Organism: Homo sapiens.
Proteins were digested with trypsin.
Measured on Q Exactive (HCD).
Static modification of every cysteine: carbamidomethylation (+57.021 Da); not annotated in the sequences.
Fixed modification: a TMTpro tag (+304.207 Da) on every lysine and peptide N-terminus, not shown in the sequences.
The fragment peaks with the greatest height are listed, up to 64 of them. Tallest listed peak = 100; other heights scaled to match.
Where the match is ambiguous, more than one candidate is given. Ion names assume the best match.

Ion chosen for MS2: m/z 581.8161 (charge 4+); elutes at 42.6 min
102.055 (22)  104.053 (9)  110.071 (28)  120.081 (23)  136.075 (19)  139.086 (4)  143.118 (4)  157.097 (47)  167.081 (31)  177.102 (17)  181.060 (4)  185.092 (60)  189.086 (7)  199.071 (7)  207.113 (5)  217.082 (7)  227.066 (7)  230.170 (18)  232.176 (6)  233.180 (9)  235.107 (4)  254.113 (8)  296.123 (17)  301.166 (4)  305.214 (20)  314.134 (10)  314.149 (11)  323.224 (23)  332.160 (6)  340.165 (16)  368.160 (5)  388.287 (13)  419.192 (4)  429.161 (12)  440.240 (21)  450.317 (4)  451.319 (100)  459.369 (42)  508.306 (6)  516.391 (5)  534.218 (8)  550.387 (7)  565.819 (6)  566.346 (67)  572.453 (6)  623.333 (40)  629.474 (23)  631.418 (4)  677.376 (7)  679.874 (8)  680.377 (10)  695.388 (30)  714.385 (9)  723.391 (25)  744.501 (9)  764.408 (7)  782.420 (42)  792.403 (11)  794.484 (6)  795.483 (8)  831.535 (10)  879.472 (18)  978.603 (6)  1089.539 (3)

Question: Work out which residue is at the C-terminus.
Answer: K = lysine.

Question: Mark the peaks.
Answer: 102.055 immonium E, 136.075 immonium Y, 296.123 internal-PSE-H2O, 305.214 intact tag, 314.134 internal-PSE, 429.161 internal-PSED, 440.240 y5^2+, 451.319 y1, 508.306 b3^2+, 565.819 b4^2+, 566.346 y2, 623.333 b5^2+, 677.376 y3-H2O, 679.874 b6^2+, 680.377 b6^2+ isotope, 695.388 y3, 714.385 b7-H2O^2+, 723.391 b7^2+, 764.408 y4-H2O, 782.420 y4, 879.472 y5

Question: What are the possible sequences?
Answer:
1. KYDDDISPSEDK: 99%

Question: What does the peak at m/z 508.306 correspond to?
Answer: The peak at m/z 508.306 belongs to b3^2+, i.e. the first 3 residues (KYD), charge 2+.

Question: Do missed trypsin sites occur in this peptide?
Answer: 1; cleavage was missed after K1.